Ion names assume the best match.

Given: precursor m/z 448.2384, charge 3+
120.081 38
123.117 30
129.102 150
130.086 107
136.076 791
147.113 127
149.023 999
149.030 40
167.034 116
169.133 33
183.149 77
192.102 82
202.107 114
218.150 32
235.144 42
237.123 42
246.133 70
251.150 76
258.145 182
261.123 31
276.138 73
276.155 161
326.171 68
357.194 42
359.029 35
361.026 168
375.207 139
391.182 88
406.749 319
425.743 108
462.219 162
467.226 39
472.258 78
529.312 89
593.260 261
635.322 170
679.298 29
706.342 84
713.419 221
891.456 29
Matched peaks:
129.10: y1-18
130.09: y1-17
136.08: Y immonium
147.11: y1
218.15: y2
237.12: a2
326.17: PDI internal
425.74: y8(2+)
467.23: TDIH internal
713.42: y7
Possible peptides:
- YTDIHPDIVAAK: 0.90
PTMs: none; Molecular formula: C61H95N15O19; Share of listed intensity explained: 30%; Bonds covered: 4 of 11; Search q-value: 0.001; From protein: Chain length-determining protein (THSYN_21220, A0A2K8UC81); Precursor neutral mass: 1341.693 Da

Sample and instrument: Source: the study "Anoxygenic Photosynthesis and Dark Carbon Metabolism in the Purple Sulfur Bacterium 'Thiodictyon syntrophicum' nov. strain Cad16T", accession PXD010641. The sample is from Candidatus Thiodictyon syntrophicum str. Cad16. Cell pellets lysed in sodium deoxycholate, sonicated, digested with iST kit; nanoLC C18 column, Q Exactive DDA, label-free quantification with MaxQuant. Sample details: strain: Cad16T; genome: GCA_002813775.1; material: cells from in situ dialysis bag culture; medium: autotrophic Pfennig's medium II; setting: Lake Cadagno chemocline, in situ. The digest was prepared with trypsin. Mass spectrometer: Q Exactive. Fragmentation method: HCD.